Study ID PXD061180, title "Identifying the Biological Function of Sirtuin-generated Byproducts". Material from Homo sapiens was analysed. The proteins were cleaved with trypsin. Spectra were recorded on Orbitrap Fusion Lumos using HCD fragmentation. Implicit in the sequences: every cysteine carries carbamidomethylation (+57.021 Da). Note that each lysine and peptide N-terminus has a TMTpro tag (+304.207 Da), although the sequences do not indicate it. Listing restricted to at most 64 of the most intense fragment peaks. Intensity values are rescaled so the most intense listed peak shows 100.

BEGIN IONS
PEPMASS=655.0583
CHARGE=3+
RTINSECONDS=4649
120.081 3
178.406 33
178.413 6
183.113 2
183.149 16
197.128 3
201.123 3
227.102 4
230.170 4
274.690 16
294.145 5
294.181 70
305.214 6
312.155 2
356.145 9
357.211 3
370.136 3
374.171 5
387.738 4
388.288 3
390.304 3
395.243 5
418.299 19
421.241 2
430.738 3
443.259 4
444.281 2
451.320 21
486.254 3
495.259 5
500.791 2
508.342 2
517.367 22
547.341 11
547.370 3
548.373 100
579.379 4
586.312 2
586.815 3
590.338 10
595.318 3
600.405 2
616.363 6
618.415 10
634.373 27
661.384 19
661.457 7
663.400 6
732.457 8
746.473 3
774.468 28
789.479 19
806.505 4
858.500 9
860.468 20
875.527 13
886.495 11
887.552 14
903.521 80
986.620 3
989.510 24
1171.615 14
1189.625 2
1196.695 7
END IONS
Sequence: IESPEEISLLPK
Confidence: 99%
Calculated monoisotopic mass: 1962.1534 Da | Precursor mass error: -0.2 ppm | Bond coverage: 9 of 11 | Protein match: 5-formyltetrahydrofolate cyclo-ligase (MTHFS, P49914) | Measured neutral mass: 1962.153 Da
Fragment assignments:
- 451.320: y1
- 548.373: y2
- 274.690: y2++
- 661.457: y3
- 418.299: b1
- 547.341: b2
- 634.373: b3
- 860.468: b5
- 989.510: b6
- 1189.625: b8
- 616.363: b3-H2O
- 1171.615: b8-H2O
- 390.304: a1
- 356.145: internal PEE
- 305.214: cleaved tag